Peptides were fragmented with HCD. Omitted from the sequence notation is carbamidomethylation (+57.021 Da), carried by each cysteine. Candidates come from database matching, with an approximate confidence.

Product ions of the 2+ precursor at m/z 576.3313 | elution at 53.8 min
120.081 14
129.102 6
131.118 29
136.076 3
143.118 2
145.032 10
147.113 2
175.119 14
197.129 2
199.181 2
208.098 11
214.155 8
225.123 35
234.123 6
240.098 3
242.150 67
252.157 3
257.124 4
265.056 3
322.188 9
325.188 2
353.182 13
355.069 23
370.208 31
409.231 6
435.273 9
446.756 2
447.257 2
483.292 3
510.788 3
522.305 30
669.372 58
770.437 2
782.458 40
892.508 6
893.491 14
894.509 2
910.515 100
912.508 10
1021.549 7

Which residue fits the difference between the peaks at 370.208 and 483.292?
It works out to 113.084, which fits leucine or isoleucine (L/I) (residue mass 113.084).

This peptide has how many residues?
Residues: 9.

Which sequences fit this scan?
1. LQQIFSLFR, probability 99%

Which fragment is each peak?
910.515 (y(7)+), 242.150 (b(2)+), 669.372 (y(5)+), 782.458 (y(6)+), 225.123 (b(2)-NH3+), 370.208 (b(3)+), 522.305 (y(4)+), 175.119 (y(1)+), 120.081 (immonium F), 893.491 (y(7)-NH3+), 353.182 (b(3)-NH3+), 322.188 (y(2)+), 435.273 (y(3)+), 214.155 (a(2)+), 1021.549 (y(8)-NH3+), 892.508 (y(7)-H2O+), 257.124 (int. QQ), 510.788 (y(8)-H2O++), 483.292 (b(4)+), 447.257 (y(7)-H2O++ isotope), 446.756 (y(7)-H2O++)

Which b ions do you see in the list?
b2, b3 and b4.